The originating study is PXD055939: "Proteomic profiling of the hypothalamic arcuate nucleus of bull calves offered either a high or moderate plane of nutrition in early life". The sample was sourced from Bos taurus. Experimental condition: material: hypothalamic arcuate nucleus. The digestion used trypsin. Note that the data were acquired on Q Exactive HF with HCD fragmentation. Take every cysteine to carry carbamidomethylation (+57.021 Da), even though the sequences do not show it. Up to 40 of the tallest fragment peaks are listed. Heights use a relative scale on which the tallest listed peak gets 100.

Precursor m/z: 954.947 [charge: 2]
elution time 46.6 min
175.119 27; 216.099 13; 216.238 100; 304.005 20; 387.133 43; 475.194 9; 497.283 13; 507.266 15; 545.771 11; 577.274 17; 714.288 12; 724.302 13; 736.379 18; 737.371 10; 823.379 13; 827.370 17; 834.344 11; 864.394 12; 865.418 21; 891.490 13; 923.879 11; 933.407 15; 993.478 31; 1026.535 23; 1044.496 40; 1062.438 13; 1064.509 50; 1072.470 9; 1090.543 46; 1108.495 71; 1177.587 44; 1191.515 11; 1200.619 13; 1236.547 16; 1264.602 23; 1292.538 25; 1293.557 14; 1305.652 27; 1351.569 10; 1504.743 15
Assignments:
1064.509: y9
1177.587: y10
387.133: b3-H2O
1044.496: b9
993.478: y8
175.119: y1
1305.652: y11
865.418: y7
736.379: y6
827.370: b7-H2O
1504.743: y13
507.266: y4
714.288: b6-H2O
475.194: internal-QM[Oxidation]AQ
Shortlist:
#1 EQM[Oxidation]AQQLAQETQGFQR	0.99
Modified residues: oxidation on M3
Chemical formula: C78H125N25O29S
Calculated monoisotopic mass: 1907.8796 Da
Share of listed intensity explained: 40%
Bonds covered: 9 of 15
Precursor neutral mass: 1907.879 Da
Order taken from the database: E1-M3, A4-Q5, T11-Q12, G13-Q15